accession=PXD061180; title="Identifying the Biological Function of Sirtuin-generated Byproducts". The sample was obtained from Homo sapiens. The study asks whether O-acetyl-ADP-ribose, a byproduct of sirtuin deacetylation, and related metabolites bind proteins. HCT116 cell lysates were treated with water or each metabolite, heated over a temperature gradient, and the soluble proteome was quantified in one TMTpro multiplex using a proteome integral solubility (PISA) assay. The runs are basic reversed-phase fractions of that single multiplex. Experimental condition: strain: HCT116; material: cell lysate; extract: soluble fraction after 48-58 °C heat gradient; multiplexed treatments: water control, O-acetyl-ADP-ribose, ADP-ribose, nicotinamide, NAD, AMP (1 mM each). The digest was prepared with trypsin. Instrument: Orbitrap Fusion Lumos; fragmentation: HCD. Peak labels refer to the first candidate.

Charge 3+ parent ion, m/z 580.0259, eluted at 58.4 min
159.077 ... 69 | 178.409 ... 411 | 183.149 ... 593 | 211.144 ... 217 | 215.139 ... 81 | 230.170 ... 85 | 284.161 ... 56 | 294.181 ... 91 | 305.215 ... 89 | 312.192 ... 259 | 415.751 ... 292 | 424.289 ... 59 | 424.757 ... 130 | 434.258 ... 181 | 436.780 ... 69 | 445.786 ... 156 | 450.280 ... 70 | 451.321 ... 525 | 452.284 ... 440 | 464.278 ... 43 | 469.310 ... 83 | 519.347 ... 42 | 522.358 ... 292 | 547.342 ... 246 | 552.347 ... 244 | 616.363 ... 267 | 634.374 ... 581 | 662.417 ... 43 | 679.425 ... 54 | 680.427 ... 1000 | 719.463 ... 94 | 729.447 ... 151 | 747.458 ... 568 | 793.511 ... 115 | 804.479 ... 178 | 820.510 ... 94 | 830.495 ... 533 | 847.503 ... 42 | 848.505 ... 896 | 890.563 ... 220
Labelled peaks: 451.321 [y(1)], 522.358 [y(2)], 680.427 [y(4)], 793.511 [y(5)], 890.563 [y(6)], 445.786 [y(6)++], 434.258 [b(1)], 547.342 [b(2)], 634.374 [b(3)], 747.458 [b(4)], 848.505 [b(5)], 662.417 [y(4)-H2O], 436.780 [y(6)-H2O++], 616.363 [b(3)-H2O], 729.447 [b(4)-H2O], 830.495 [b(5)-H2O], 519.347 [a(2)], 719.463 [a(4)], 820.510 [a(5)], 159.077 [int(TG)], 183.149 [int(PI-CO)], 211.144 [int(PI)], 215.139 [int(LT)], 294.181 [int(LTP-H2O)], 312.192 [int(LTP)], 305.215 [intact tag]
Suggested sequence: (+304.21)-ELSLTPITGAK(+304.21)
P(correct): 99%
Modified residues: a TMTpro tag on the N-terminus and a TMTpro tag on K11 | Calculated monoisotopic mass: 1737.0533 Da | Share of listed intensity explained: 77% | Cleavages seen: 9 of 10 | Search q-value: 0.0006 | From protein: Protein Wiz (WIZ, O95785) | Protein positions: 1333-1343 | Species: Homo sapiens | Precursor neutral mass: 1737.056 Da